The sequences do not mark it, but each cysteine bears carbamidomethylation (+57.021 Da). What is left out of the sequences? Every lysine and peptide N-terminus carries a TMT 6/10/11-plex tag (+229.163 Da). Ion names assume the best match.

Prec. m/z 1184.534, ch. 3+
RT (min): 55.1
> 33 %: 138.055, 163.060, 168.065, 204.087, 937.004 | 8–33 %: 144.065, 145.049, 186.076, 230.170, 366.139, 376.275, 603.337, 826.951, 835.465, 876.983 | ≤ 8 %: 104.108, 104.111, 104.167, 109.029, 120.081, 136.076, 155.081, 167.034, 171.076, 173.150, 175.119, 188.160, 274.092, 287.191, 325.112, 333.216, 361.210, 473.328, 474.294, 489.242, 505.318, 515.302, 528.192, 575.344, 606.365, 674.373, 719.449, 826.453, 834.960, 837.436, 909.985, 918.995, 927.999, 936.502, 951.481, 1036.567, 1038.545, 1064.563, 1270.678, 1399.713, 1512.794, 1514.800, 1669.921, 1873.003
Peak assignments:
376.275,y1
505.318,y2
606.365,y3
719.449,y4
361.210,b1
474.294,b2
603.337,b3
674.373,b4
837.436,b5
951.481,b6
1064.563,b7
333.216,a1
575.344,a3
1036.567,a7
138.055,HexNAc fragment
144.065,HexNAc fragment
168.065,HexNAc-2H2O
186.076,HexNAc-H2O
204.087,HexNAc
274.092,NeuAc-H2O
366.139,HexHexNAc
528.192,Hex2HexNAc
835.465,Y0^2+
937.004,Y1^2+
1038.545,Y2^2+
1669.921,Y0
1873.003,Y1
136.076,immonium Y
230.170,tag ion
Peptide call: MLEAYNLTEK, glycosylated (about 1882 Da of glycan, composition uncertain)
Certainty: high
Measured neutral mass: 3550.580 Da

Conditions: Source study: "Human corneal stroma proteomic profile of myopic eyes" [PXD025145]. The sample under study is from Homo sapiens. The sample: run type: fraction series; material: corneal stroma tissue (surgical lenticule); clinical group: myopia; tmt channels: low myopia (3 pools) and high myopia (3 pools); fraction: fraction 8. Enzyme used for proteolysis: trypsin. Fragment spectra were generated by HCD and measured on Q Exactive.